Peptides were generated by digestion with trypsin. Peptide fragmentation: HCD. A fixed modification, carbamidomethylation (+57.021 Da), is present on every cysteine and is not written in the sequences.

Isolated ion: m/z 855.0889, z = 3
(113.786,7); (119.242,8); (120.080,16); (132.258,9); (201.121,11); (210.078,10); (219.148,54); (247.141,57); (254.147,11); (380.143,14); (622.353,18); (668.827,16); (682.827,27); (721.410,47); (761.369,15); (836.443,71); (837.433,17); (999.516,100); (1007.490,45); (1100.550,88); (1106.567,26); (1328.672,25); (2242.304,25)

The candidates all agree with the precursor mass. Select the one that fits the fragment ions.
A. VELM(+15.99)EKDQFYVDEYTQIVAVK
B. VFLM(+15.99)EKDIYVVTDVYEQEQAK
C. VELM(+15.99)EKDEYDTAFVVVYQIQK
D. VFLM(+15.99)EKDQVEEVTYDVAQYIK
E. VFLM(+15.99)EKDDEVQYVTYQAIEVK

Which one? D, VFLM(+15.99)EKDQVEEVTYDVAQYIK. Matched b and y ion counts: 0 for A, 1 for B, 0 for C, 10 for D and 1 for E.

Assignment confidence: very high
Ion assignments: y5 = 622.353 | y6 = 721.410 | y7 = 836.443 | y8 = 999.516 | y9 = 1100.550 | y11 = 1328.672 | b2 = 247.141 | b8 = 1007.490 | b9 = 1106.567 | b11^2+ = 682.827 | a2 = 219.148 | VT internal = 201.121 | TYD internal = 380.143 | immonium F = 120.080